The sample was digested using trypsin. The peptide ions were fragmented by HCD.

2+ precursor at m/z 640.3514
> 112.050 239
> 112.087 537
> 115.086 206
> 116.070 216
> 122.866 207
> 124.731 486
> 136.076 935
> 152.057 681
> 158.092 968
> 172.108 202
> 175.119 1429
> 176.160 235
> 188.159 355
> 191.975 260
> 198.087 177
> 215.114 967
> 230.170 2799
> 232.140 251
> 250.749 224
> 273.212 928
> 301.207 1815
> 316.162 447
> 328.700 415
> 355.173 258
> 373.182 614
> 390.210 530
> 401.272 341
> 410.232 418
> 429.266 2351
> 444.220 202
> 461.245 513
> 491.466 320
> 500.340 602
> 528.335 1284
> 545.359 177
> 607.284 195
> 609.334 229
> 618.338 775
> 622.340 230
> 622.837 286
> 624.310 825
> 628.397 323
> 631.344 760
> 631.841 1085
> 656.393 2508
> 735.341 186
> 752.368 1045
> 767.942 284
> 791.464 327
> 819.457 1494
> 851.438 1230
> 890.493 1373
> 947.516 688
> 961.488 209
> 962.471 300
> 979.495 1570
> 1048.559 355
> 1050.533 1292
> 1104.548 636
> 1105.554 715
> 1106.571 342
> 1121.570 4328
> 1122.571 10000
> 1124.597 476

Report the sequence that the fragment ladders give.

Precursor m/z 640.3514, charge 2+, neutral mass 1278.688 Da.

y series, reading in from the C-terminus, initial value water plus a proton (19.018):
y1 175.119: +156.101 = R
y2 232.140: +57.021 = G
y4 390.210: +158.070 = a gap that fits A + S, or G + T (order open)
y5 461.245: +71.035 = A
y6 624.310: +163.065 = Y
y7 752.368: +128.058 = Q
y8 851.438: +99.070 = V
y9 979.495: +128.057 = Q
The gap from the last y ion to the whole peptide (MH+) is 300.20, which corresponds to A with the terminal +229.16

Here is the b series, read from the N-terminus and starting from a proton (1.007):
b1 301.207: +300.200 = A with the terminal +229.16
b2 429.266: +128.059 = Q
b3 528.335: +99.069 = V
b4 656.393: +128.058 = Q
b5 819.457: +163.064 = Y
b6 890.493: +71.036 = A
b7 947.516: +57.023 = G
b8 1048.559: +101.043 = T
Gap from the last b ion to MH+ - H2O: 213.13 = a gap that fits G + R, or N + V (order open)

This spectrum was matched to (+229.16)-AQVQYAGTGR, which has a computed mass of 1278.688 Da.

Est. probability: 99%
Labelled peaks: 230.17 cleaved tag; 656.39 b4; 429.27 b2; 301.21 b1; 979.50 y9; 819.46 b5; 175.12 y1; 890.49 b6; 528.34 b3; 851.44 y8; 631.84 parent-NH3++; 752.37 y7; 158.09 y1-NH3; 215.11 y2-NH3; 136.08 Imm-Y; 273.21 a1; 624.31 y6; 631.34 parent-H2O++; 947.52 b7; 373.18 y4-NH3; 500.34 a3; 112.09 Imm-R-NH3; 390.21 y4; 461.25 y5; 316.16 y3-NH3; 1048.56 b8; 401.27 a2; 791.46 a5; 628.40 a4; 962.47 y9-NH3; 232.14 y2; 961.49 y9-H2O; 444.22 y5-NH3; 607.28 y6-NH3; 735.34 y7-NH3